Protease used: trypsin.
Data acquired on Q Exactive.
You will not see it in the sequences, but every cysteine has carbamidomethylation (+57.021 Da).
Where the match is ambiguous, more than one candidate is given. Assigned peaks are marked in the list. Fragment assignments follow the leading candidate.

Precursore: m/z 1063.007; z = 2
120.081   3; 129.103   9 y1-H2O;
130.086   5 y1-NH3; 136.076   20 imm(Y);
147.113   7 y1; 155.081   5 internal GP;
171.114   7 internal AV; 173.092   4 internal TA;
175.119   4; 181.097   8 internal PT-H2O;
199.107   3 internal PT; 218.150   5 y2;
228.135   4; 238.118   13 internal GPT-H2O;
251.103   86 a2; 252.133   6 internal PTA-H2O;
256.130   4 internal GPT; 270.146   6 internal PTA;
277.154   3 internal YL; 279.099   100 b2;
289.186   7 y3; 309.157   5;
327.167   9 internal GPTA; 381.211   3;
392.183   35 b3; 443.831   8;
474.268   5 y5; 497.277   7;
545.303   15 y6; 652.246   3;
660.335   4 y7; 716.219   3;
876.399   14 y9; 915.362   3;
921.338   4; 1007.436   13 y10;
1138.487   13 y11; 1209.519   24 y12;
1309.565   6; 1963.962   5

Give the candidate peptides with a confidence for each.
DYLVGPTAVAMMSEDANAAAK
Certainty: firm
Other contenders: none close

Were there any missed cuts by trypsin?
No missed sites.

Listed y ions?
y1, y2, y3, y5, y6, y7, y9, y10, y11 and y12.

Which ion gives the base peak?
The peak at m/z 279.099 comes from b2, that is, the first 2 residues (DY), charge 1+.

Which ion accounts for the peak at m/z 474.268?
That's y5 at m/z 474.268, in other words the last 5 residues (NAAAK), charge 1+.